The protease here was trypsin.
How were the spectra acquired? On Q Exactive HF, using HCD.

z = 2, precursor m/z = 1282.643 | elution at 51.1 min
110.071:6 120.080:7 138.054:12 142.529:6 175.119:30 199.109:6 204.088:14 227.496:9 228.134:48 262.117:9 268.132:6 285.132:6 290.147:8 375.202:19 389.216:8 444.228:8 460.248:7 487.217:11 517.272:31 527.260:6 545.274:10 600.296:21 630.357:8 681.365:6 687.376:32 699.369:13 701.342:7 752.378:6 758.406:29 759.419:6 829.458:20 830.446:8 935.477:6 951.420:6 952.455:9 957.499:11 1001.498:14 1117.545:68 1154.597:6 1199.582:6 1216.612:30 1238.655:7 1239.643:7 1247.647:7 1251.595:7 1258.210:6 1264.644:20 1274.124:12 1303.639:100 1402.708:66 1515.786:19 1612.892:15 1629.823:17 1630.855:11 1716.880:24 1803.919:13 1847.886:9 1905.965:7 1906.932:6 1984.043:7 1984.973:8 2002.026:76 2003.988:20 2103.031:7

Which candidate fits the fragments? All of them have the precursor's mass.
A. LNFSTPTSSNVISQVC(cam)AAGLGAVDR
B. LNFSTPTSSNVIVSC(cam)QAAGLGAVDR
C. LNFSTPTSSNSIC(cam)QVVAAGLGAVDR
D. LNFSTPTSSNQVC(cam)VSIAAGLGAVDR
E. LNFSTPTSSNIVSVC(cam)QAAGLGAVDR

The answer is E.

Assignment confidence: secure, 99%
Peak labels: immonium F at 120.08; y1 at 175.12; TP internal at 199.11; b2 at 228.13; NF internal at 262.12; y2 at 290.15; b3 at 375.20; y3 at 389.22; b4-H2O at 444.23; y4 at 460.25; PTSSN internal at 487.22; y5 at 517.27; b5-H2O at 545.27; y12-NH3^2 at 600.30; y6 at 630.36; y7 at 687.38; y8 at 758.41; y9 at 829.46; y10 at 957.50; y20^2 at 1001.50; y11 at 1117.55; y12-NH3 at 1199.58; y12 at 1216.61; prec-NH3^2 at 1274.12; y13 at 1303.64; y14 at 1402.71; y15 at 1515.79; y16 at 1629.82; y17 at 1716.88; y18 at 1803.92; y20-NH3 at 1984.97; y20 at 2002.03; y21 at 2103.03